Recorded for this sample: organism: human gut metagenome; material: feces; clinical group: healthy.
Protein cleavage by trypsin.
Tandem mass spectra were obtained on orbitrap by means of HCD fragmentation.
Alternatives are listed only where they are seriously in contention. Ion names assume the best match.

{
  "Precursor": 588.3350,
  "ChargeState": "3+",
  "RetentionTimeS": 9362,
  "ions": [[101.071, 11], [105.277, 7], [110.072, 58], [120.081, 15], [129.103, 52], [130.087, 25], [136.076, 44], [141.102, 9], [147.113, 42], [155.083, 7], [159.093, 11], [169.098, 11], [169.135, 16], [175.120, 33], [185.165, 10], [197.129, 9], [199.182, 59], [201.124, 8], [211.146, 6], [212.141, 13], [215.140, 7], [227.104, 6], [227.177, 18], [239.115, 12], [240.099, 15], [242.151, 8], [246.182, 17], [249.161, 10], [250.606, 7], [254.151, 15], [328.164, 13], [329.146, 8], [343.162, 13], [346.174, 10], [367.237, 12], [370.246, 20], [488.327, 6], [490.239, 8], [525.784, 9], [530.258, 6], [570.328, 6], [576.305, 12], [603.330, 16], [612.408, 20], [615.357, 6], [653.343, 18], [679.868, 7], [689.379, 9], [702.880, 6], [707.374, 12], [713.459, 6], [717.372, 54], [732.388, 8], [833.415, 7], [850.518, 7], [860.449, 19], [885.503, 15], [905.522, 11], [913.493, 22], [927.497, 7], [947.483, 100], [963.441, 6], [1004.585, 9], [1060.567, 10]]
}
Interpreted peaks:
147.113	y1
246.182	y2
612.408	y6
713.459	y7
850.518	y8
490.239	b4
603.330	b5
717.372	b6
913.493	b8
525.784	b9(2+)
576.305	b10(2+)
653.343	b12(2+)
702.880	b13(2+)
129.103	y1-18
130.087	y1-17
689.379	a6
885.503	a8
254.151	internal-PGV
367.237	internal-PGVL
110.072	immonium H
120.081	immonium F
Putative IDs:
1. RFEGLNPVHTPGVLVK [99%]
Molecular formula: C81H131N23O21 | Error: -3.3 ppm | Intensity explained: 41% | Cleavages seen: 10 of 15 | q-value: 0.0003 | Stretches of unproven order: R1-G4, P7-V8, P11-G12